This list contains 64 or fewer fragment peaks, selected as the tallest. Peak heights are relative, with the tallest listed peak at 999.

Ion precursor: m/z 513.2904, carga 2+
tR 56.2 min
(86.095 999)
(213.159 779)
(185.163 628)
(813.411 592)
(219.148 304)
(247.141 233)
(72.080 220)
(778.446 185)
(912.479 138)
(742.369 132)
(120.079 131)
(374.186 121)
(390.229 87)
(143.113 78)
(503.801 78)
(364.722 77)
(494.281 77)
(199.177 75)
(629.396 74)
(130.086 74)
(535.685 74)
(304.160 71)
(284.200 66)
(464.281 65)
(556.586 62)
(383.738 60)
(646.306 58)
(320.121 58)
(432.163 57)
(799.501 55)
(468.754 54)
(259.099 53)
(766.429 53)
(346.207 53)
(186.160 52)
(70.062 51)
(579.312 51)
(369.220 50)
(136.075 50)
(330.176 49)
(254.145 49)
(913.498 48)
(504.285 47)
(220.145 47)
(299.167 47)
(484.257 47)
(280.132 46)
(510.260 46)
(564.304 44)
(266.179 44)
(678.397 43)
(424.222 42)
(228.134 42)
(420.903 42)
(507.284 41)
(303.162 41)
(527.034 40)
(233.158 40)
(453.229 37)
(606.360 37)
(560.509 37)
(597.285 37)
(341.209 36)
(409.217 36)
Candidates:
  IVAYDFGIK, very high
Modifications: none
Calculated monoisotopic mass: 1024.5593 Da
Backbone bonds with an ion: 5 of 8
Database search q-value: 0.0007
Peak labels:
464.281  y4
579.312  y5 +D
742.369  y6 +Y
813.411  y7 +A
912.479  y8 +V
213.159  b2 +IV
284.200  b3 +A
130.086  y1-NH3
185.163  a2
504.285  prec-H2O^2+
320.121  int(DFG)
72.080  Imm-V
86.095  Imm-L/I
120.079  Imm-F
136.075  Imm-Y

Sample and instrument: The sample derives from Morus alba. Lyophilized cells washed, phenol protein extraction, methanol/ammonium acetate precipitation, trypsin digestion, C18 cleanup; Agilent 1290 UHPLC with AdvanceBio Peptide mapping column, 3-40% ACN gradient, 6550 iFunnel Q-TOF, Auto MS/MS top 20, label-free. Conditions of this sample: material: suspension culture cells; extract: total protein, phenol extraction, tryptic digest. The peptides result from digestion with trypsin. Mass spectrometer: 6550 iFunnel Q-TOF LC/MS. Fragmentation method: CID.